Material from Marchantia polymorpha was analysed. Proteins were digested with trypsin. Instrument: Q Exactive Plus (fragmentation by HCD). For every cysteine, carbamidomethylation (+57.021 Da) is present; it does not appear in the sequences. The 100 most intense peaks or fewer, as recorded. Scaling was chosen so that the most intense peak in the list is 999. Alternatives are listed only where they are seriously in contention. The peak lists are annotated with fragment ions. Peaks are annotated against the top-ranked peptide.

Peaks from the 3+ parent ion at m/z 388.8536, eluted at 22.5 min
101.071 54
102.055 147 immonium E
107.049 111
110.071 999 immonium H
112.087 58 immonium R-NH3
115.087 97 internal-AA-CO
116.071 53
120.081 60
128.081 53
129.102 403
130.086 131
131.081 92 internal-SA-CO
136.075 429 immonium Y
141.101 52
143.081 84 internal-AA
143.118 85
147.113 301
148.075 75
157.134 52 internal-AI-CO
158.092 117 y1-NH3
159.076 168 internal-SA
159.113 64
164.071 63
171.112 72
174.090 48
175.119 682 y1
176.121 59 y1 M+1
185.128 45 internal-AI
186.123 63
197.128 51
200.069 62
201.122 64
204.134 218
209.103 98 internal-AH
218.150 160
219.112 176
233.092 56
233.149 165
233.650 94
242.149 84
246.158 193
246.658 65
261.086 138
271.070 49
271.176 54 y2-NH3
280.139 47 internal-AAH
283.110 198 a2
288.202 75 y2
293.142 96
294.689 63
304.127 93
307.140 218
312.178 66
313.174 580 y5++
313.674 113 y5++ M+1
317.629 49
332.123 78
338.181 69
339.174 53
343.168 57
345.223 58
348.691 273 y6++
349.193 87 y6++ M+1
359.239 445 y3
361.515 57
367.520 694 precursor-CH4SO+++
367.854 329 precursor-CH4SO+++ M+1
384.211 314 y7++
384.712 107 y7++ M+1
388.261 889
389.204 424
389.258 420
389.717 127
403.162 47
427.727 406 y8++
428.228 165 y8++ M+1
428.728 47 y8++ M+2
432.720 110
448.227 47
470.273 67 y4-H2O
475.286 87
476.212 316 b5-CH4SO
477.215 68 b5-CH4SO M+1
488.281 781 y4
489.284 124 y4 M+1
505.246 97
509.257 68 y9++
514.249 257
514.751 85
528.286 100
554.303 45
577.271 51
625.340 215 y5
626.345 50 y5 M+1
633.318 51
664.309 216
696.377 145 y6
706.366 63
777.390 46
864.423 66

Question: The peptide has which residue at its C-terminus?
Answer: That is arginine (R).

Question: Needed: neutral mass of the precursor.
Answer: The neutral mass is 1163.539 Da, from (m/z − 1.00728) × 3.

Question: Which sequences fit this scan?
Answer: M(ox)YSAAHEAIR - 99%

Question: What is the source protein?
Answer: Large ribosomal subunit protein uL18 C-terminal eukaryotes domain-containing protein (AXG93_406s1560, A0A176VBC0), residues 262 to 271 (shared; other genes: 1).

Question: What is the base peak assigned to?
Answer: The peak at m/z 110.071 belongs to immonium H, i.e. the immonium ion of histidine.